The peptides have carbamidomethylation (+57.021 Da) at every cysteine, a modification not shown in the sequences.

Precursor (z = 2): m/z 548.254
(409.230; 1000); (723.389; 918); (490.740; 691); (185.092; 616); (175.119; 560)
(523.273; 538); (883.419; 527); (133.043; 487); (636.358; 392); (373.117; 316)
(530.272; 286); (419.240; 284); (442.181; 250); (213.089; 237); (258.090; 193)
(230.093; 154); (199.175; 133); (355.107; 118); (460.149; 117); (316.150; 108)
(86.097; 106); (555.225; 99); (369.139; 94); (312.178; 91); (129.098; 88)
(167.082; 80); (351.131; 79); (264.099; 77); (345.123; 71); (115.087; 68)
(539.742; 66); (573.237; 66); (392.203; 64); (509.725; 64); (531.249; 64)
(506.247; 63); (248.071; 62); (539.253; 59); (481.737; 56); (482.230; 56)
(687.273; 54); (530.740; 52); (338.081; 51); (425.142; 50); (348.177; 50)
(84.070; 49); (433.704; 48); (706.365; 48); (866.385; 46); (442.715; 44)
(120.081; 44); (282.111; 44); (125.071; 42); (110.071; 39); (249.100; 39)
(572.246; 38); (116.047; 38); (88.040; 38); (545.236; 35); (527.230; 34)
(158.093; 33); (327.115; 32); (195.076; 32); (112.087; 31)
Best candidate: DPCSLNPHR, 0.99
PTMs: only the fixed ones | Molecular formula: C44H70N16O15S | Theoretical neutral mass: 1094.4927 Da | Matched intensity: 78% | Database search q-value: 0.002 | Protein match: Mucin-2 (Muc2, Q80Z19)
Peaks accounted for:
(409.230; 1000) [y(3)]; (723.389; 918) [y(6)]; (490.740; 691) [y(8) 2+]; (185.092; 616) [a(2)]; (175.119; 560) [y(1)]
(523.273; 538) [y(4)]; (883.419; 527) [y(7)]; (133.043; 487) [immonium C(cam)]; (636.358; 392) [y(5)]; (373.117; 316) [b(3)]
(530.272; 286) [n/a]; (419.240; 284) [n/a]; (442.181; 250) [n/a]; (213.089; 237) [b(2)]; (258.090; 193) [internal PC]
(230.093; 154) [internal PC-CO]; (199.175; 133) [n/a]; (355.107; 118) [b(3)-H2O]; (460.149; 117) [b(4)]; (316.150; 108) [n/a]
(86.097; 106) [immonium L/I]; (555.225; 99) [b(5)-H2O]; (369.139; 94) [n/a]; (312.178; 91) [y(2)]; (129.098; 88) [n/a]
(167.082; 80) [n/a]; (351.131; 79) [n/a]; (264.099; 77) [n/a]; (345.123; 71) [a(3)]; (115.087; 68) [n/a]
(539.742; 66) [precursor-NH3 2+]; (573.237; 66) [b(5)]; (392.203; 64) [y(3)-NH3]; (509.725; 64) [n/a]; (531.249; 64) [n/a]
(506.247; 63) [y(4)-NH3]; (248.071; 62) [internal CS]; (539.253; 59) [precursor-H2O 2+]; (481.737; 56) [y(8)-H2O 2+]; (482.230; 56) [y(8)-NH3 2+]
(687.273; 54) [b(6)]; (530.740; 52) [n/a]; (338.081; 51) [n/a]; (425.142; 50) [n/a]; (348.177; 50) [n/a]
(84.070; 49) [n/a]; (433.704; 48) [y(7)-NH3 2+]; (706.365; 48) [y(6)-NH3]; (866.385; 46) [y(7)-NH3]; (442.715; 44) [n/a]
(120.081; 44) [n/a]; (282.111; 44) [n/a]; (125.071; 42) [n/a]; (110.071; 39) [immonium H]; (249.100; 39) [n/a]
(572.246; 38) [internal PCSLN]; (116.047; 38) [n/a]; (88.040; 38) [a(1)]; (545.236; 35) [a(5)]; (527.230; 34) [n/a]
(158.093; 33) [y(1)-NH3]; (327.115; 32) [n/a]; (195.076; 32) [b(2)-H2O]; (112.087; 31) [immonium R-NH3]

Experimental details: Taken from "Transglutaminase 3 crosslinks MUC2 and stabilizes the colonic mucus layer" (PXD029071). The sample was prepared from Mus musculus. Experimental condition: strain: C57BL/6N; material: colonic mucus, MUC2 gel band; genotype: wild type. Protease: trypsin. Measurements were performed with Q Exactive HF as the instrument.